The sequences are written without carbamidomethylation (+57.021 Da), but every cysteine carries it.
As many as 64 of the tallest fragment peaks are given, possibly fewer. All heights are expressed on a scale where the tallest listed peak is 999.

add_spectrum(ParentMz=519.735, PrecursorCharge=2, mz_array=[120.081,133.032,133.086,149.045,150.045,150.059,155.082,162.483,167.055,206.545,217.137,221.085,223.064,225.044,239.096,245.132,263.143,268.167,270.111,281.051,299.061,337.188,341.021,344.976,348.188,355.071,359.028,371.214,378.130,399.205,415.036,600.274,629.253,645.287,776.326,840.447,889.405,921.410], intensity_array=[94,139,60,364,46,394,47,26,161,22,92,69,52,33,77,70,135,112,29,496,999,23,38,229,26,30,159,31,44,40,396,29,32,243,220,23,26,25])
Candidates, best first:
* FDDPGLMLM (prob. 98%)
Formula: C46H71N9O14S2
Calculated mass: 1037.4562 Da
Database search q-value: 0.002
Precursor neutral mass: 1037.455 Da
Peptide ends: one end was not made by the enzyme
Residues whose order the peaks leave open: F1-D3, P4-L6
What each peak is: Imm-F = 120.081; y(1) = 150.059; y(2)-H2O = 245.132; y(2) = 263.143; internal PGL = 268.167; b(3) = 378.130; internal PGLM = 399.205; b(6) = 645.287; b(7) = 776.326; b(8) = 889.405

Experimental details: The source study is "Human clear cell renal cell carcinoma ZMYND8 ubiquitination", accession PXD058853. The sample is from Homo sapiens. Recorded for this sample: strain: HEK293T; material: cell lysate immunoprecipitate; genotype: overexpression of tagged ZMYND8, ubiquitin and SPOP. Peptides were generated by digestion with trypsin. Instrument used: LTQ Orbitrap Elite. Where isotope peaks gave a fragment's charge, it was converted to its singly charged m/z.